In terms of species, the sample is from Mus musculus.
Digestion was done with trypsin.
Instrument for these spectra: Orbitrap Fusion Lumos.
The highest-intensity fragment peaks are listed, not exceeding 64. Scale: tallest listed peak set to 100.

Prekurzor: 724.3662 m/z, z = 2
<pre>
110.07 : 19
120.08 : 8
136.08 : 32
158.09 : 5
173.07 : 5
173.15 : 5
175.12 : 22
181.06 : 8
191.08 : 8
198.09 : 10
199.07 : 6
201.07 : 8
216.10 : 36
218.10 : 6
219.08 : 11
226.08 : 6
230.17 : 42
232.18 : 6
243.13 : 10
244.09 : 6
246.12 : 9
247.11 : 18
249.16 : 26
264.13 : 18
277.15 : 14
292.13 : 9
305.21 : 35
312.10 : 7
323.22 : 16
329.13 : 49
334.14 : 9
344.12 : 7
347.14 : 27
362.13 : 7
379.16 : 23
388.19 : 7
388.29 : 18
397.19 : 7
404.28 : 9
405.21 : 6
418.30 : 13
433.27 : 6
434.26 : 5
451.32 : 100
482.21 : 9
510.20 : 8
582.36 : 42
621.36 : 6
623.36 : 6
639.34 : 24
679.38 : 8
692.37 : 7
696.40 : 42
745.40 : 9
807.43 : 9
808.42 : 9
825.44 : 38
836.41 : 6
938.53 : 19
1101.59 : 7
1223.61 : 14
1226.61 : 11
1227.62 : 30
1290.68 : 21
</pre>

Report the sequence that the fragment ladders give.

Neutral precursor mass: 1446.718 Da, from m/z 724.3662 at charge 2+.

y-ion series, C-terminus onward, starting at 19.018 (water plus a proton):
y1 451.32: +432.30 = K(+304.21)
y2 582.36: +131.04 = M
y3 696.40: +114.04 = N
y4 825.44: +129.04 = E
y5 938.53: +113.09 = L/I
y6 1101.59: +163.06 = Y
Difference between MH+ and the last y ion: 346.14 = a stretch of undetermined residues

b ladder, read from the N-terminal end, beginning with a proton (1.007):
b2 219.08: +218.07 = a gap consistent with A + M(+15.99), or M + S
b3 347.14: +128.06 = Q
b4 510.20: +163.06 = Y

Partial sequence: {218.07}QYLENMK(+304.21). Any L could be I.

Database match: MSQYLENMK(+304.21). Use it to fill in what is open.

MS accounts for the 218.07 gap (calc. 218.073).
The whole peptide comes to 1446.717 Da, against 1446.718 measured.

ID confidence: secure, 99%
Annotated peaks: 451.32 y(1); 582.36 y(2); 696.40 y(3); 825.44 y(4); 938.53 y(5); 1101.59 y(6); 219.08 b(2); 347.14 b(3); 510.20 b(4); 679.38 y(3)-NH3; 807.43 y(4)-H2O; 808.42 y(4)-NH3; 201.07 b(2)-H2O; 329.13 b(3)-H2O; 191.08 a(2); 482.21 a(4); 198.09 int. SQ-H2O; 216.10 int. SQ; 226.08 int. EN-H2O; 243.13 int. LE; 244.09 int. EN; 249.16 int. YL-CO; 264.13 int. QY-CO; 277.15 int. YL; 292.13 int. QY; 379.16 int. SQY; 405.21 int. QYL; 136.08 immonium Y; 305.21 tag ion